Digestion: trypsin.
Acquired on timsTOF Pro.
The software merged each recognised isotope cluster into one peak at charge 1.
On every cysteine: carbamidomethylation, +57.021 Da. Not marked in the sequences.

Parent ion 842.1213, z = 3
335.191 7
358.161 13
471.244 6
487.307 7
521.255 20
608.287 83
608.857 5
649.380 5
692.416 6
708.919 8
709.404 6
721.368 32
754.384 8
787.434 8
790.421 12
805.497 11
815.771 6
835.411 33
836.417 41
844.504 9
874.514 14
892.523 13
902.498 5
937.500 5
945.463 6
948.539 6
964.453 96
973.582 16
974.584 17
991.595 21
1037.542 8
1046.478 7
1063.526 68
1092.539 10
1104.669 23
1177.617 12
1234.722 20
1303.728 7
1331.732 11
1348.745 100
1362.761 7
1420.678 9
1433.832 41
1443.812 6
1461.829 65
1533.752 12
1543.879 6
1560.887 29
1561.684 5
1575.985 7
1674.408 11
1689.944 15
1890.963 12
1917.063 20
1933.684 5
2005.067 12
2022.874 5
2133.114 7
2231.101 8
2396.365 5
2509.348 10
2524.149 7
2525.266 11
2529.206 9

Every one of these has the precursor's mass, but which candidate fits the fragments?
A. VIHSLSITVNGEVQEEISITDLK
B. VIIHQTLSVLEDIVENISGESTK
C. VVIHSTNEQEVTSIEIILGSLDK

Candidate B: VIIHQTLSVLEDIVENISGESTK. The counts of b and y ions that match are 0 for A, 20 for B and 0 for C.

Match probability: 99%
Fragment assignments: 1348.745 (b12), 964.453 (y9), 608.287 (y6), 1063.526 (y10), 1461.829 (b13), 1433.832 (a13), 835.411 (y8), 721.368 (y7), 1560.887 (b14), 1104.669 (b10), 991.595 (b9), 1917.063 (b17), 521.255 (y5), 974.584 (b9-H2O 13C), 973.582 (b9-H2O), 1689.944 (b15), 874.514 (b8-H2O), 892.523 (b8), 358.161 (int LED), 1533.752 (y14), 1331.732 (b12-NH3), 805.497 (b7), 1420.678 (y13), 335.191 (y3), 471.244 (int LEDI), 1543.879 (b14-NH3), 1443.812 (b13-H2O), 692.416 (b6), 902.498 (b16^2), 608.857 (b11-NH3^2)